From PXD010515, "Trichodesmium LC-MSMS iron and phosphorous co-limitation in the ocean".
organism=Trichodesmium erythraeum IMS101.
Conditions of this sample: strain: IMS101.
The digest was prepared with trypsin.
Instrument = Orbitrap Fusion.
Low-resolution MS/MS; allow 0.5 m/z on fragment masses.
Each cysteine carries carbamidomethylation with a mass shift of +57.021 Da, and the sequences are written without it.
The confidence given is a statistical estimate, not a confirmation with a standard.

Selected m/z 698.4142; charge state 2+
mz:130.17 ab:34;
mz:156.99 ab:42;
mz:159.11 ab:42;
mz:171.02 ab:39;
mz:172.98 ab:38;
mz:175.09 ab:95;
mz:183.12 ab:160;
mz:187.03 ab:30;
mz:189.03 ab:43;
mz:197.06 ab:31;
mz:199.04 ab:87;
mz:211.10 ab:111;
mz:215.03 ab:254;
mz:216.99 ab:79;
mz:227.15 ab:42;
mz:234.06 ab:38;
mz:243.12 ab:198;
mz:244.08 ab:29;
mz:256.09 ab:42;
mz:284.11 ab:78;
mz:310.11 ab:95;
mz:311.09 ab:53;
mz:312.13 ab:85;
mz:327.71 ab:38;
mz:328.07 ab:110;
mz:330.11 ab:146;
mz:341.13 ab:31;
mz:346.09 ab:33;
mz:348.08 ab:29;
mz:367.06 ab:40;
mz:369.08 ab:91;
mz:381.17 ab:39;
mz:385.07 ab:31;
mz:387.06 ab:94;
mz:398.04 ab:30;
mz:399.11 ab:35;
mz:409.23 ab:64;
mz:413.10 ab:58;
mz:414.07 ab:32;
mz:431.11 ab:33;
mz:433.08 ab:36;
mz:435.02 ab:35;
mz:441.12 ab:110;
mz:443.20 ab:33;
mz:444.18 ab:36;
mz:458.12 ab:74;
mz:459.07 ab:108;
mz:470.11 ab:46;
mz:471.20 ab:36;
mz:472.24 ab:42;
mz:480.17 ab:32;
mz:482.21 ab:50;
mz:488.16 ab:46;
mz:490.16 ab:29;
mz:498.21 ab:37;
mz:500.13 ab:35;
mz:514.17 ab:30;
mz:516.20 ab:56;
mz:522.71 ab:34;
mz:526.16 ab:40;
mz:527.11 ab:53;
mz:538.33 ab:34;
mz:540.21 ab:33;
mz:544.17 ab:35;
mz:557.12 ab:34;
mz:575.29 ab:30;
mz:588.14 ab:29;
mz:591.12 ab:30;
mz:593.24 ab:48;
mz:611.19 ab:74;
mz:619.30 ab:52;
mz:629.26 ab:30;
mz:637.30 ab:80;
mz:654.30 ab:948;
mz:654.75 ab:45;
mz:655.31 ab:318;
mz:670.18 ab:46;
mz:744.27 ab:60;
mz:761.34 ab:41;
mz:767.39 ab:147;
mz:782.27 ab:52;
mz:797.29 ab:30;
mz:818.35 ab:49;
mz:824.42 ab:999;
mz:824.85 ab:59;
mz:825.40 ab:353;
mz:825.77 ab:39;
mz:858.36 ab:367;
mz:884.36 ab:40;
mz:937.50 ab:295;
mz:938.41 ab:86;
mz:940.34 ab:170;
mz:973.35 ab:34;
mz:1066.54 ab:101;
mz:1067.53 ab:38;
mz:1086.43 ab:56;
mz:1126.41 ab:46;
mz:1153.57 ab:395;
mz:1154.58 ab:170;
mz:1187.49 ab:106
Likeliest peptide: LESEIGIPIVVAR
Probability correct: 0.99
Modified residues: none | Chemical formula: C63H110N16O19 | Error: +0.4 ppm | Matched intensity: 50% | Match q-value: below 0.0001 | Residues whose order the peaks leave open: L1-E2, P8-I9, V10-A12
Peaks accounted for:
156.99 y1-H2O
175.09 y1
215.03 a2
243.12 b2
312.13 b3-H2O
328.07 y3-NH3 or y6^2
330.11 b3
431.11 a4
441.12 b4-H2O
444.18 y4
459.07 b4
540.21 y5-NH3
544.17 a5
611.19 b6-H2O
629.26 b6
637.30 y6-NH3
654.30 y6
767.39 y7
824.42 y8
937.50 y9
938.41 y9+i
1066.54 y10
1067.53 y10+i
1153.57 y11
1154.58 y11+i